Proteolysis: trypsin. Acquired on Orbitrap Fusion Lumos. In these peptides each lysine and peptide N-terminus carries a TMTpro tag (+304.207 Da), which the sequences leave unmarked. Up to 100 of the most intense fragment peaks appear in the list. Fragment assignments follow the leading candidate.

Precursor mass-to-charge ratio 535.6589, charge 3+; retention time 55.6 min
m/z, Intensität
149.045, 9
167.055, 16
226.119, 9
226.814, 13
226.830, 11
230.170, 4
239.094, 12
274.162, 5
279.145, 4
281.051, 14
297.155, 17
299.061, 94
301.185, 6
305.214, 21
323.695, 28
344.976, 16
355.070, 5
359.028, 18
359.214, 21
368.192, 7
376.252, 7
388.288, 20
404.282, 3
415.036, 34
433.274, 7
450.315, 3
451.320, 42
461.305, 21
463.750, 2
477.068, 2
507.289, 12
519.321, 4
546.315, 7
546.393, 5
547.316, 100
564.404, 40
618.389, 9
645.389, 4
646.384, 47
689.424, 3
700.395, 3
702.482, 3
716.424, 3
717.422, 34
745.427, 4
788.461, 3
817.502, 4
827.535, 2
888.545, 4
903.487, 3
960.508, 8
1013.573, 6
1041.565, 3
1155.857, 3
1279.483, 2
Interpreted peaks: none made
Best candidate: unassigned